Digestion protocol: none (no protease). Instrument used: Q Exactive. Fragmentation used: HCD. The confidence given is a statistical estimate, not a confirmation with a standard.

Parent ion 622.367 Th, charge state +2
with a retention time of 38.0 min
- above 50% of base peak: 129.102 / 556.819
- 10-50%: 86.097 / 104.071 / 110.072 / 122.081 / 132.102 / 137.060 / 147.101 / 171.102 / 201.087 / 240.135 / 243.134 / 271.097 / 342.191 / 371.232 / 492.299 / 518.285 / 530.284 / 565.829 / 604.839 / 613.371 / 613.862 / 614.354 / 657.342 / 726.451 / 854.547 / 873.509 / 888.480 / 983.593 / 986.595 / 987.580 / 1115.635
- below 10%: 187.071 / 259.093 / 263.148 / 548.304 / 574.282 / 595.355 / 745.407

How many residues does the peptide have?
10 residues.

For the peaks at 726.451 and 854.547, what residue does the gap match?
The peaks are 128.096 apart, matching lysine (K) with residue mass 128.095.

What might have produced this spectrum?
KEIKNIKEEL, probability 99%

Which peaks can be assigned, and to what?
86.10 = Imm-L/I, 132.10 = y1, 240.14 = b2-H2O, 243.13 = y2-H2O, 259.09 = int(EE), 371.23 = b3, 492.30 = b8²⁺, 518.29 = y4, 548.30 = b9-NH3²⁺, 556.82 = b9²⁺, 595.36 = b5-H2O, 613.37 = b5, 613.86 = prec-NH3²⁺, 726.45 = b6, 745.41 = y6, 854.55 = b7, 873.51 = y7, 983.59 = b8, 986.60 = y8, 1115.64 = y9

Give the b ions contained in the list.
b3, b5, b6, b7, b8 and b9.

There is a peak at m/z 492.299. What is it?
m/z 492.299 is assigned as b8²⁺, that is, the first 8 residues (KEIKNIKE), charge 2+.

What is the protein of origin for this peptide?
TATA element modulatory factor (TMF1, P82094), residues 526 to 535.

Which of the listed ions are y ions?
y1, y4, y6, y7, y8 and y9.